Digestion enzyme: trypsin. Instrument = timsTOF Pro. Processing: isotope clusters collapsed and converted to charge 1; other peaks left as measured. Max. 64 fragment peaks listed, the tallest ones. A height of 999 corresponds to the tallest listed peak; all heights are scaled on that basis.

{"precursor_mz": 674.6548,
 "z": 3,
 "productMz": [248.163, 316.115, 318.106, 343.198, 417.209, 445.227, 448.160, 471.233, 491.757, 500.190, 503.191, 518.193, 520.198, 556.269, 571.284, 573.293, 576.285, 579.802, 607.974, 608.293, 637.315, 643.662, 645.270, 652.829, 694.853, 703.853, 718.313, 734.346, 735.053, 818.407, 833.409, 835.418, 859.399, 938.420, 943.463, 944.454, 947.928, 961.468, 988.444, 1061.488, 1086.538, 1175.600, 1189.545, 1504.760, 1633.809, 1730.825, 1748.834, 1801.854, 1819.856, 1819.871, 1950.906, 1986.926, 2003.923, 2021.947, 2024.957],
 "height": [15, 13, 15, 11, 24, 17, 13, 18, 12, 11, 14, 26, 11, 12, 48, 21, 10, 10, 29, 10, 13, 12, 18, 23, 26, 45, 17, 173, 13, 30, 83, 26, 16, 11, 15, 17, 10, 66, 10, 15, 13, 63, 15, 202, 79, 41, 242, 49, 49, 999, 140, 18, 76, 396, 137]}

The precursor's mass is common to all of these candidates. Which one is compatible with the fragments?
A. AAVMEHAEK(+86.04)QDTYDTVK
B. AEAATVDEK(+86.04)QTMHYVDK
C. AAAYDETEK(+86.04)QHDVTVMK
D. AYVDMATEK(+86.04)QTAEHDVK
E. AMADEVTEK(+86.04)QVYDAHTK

AMADEVTEK(+86.04)QVYDAHTK, labeled E. Matched b and y fragment ions: 2 for A, 2 for B, 2 for C, 2 for D and 18 for E.

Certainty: 0.90
Explained peaks:
248.163: y2
316.115: internal-ADE
343.198: internal-K(+86.04)Q
417.209: y7²⁺
445.227: internal-TEK(+86.04)
500.190: b5-H2O
518.193: b5
571.284: y5
579.802: y9-NH3²⁺
652.829: y10²⁺
718.313: b7
734.346: y6
833.409: y7
938.420: b16²⁺
943.463: y8-H2O
944.454: y8-NH3
961.468: y8
1061.488: b9
1175.600: y9
1189.545: b10
1504.760: y12
1633.809: y13
1730.825: y14-H2O
1748.834: y14
1801.854: y15-H2O
1819.871: y15
1950.906: y16
2021.947: precursor